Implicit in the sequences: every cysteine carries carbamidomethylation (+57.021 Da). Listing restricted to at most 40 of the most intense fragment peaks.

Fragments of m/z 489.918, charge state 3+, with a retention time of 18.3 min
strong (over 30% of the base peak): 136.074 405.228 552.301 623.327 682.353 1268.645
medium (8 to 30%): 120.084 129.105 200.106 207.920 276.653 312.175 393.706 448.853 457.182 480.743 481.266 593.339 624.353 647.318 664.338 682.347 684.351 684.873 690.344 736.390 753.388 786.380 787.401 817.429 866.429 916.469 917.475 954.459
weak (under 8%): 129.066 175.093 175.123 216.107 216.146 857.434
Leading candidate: AQGKEPAYAFMVR
Confidence: high
Lower-ranked matches: none in contention
Measured neutral mass: 1466.732 Da
Fragment ions:
ion	m/z
y4	552.301
y5	623.327
Imm-Y	136.074
y11	1268.645
y3	405.228
b7	682.353
y12-NH3++	690.344
b2	200.106
b12++	647.318
y4++	276.653
y5++	312.175
y6++	393.706
b7-H2O	664.338
b9	916.469
y7	857.434

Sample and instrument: Schwanniomyces etchellsii was grown in freshwater-based (YPD) or seawater-based (SW-YPD) medium and sampled at different growth stages. Proteomes were compared to find molecular features behind its halotolerance. For digestion, trypsin was used. Source instrument: TripleTOF 6600+.